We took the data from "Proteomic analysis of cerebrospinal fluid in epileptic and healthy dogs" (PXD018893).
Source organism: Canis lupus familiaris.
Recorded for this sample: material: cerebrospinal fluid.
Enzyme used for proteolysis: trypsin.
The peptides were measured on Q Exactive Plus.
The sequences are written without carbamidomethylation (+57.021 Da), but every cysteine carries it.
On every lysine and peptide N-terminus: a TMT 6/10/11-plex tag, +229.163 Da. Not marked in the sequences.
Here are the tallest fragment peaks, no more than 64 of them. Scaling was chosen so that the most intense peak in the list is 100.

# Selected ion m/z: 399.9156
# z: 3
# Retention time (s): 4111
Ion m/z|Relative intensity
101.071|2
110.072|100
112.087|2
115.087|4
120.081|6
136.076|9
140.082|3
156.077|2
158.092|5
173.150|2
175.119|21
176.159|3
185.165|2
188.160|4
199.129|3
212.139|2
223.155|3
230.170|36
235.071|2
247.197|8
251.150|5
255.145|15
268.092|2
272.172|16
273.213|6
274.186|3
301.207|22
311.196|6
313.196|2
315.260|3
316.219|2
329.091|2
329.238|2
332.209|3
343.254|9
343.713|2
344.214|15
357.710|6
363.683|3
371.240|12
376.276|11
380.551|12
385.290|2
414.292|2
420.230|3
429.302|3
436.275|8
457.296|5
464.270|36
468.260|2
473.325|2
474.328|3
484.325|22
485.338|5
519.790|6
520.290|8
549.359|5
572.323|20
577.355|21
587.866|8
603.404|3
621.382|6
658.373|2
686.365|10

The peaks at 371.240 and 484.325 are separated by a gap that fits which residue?
Spacing 113.085 -> leucine or isoleucine (L/I), residue mass 113.084.

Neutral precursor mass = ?
Mass (neutral) 1196.725 Da, computed as (m/z − 1.00728) × 3.

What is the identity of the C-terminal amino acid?
Arginine (R).

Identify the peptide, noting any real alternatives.
AYIHLVPR, probability 99%

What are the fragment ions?
110.072 → Imm-H
230.170 → intact tag
464.270 → b2
301.207 → b1
484.325 → y4
175.119 → y1
577.355 → b3
272.172 → y2
255.145 → y2-NH3
371.240 → y3
136.076 → Imm-Y
436.275 → a2
311.196 → y5++
273.213 → a1
621.382 → y5
357.710 → b4++
549.359 → a3
158.092 → y1-NH3
251.150 → IH internal
223.155 → IH-CO internal
112.087 → Imm-R-NH3

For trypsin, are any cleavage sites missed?
Missed cleavages: none.

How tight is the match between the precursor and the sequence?
By calculation the m/z is 399.9150, which means an error of +1.4 ppm.

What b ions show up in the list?
b1, b2, b3 and b4.

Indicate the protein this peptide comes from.
Kallikrein related peptidase 6 (KLK5, A0A8I3NMC1), residues 215 to 222; it is shared, with other genes numbering 1.